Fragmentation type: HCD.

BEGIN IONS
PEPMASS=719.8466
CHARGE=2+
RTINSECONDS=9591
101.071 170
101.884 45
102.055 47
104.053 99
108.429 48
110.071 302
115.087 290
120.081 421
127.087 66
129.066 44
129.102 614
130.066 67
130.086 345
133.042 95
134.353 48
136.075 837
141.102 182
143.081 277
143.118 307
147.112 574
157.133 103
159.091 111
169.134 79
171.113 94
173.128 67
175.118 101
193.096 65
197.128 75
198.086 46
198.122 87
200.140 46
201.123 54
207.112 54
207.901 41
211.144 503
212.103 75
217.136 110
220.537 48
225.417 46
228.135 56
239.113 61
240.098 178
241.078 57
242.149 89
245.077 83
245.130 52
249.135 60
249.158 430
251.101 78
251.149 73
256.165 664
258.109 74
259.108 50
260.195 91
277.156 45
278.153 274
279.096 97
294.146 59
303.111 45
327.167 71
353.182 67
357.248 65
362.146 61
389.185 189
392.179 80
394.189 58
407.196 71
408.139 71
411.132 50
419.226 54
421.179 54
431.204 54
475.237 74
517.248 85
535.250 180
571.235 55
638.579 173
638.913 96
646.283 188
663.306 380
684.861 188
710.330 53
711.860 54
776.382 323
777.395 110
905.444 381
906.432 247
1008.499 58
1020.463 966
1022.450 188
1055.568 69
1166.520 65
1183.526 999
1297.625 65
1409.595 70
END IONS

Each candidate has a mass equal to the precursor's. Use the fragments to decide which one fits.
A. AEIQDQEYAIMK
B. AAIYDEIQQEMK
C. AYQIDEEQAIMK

B
Count the b and y ions that match: 2 for A, 11 for B and 2 for C.

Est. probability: 99%
Peak annotations: 101.071: imm Q, 102.055: imm E, 104.053: imm M, 115.087: a2, 129.102: y1-H2O, 130.086: y1-NH3, 136.075: imm Y, 143.081: b2, 147.112: y1, 240.098: QE-H2O internal, 242.149: IQ internal, 245.077: DE internal, 249.158: IY-CO internal, 251.101: YD-CO internal, 256.165: b3, 258.109: QE internal, 277.156: IY internal, 278.153: y2, 279.096: YD internal, 389.185: y3-H2O, 392.179: IYD internal, 407.196: y3, 408.139: YDE internal, 419.226: b4, 517.248: y4-H2O, 535.250: y4, 646.283: y5-NH3, 776.382: b7, 905.444: y7, 1020.463: y8, 1183.526: y9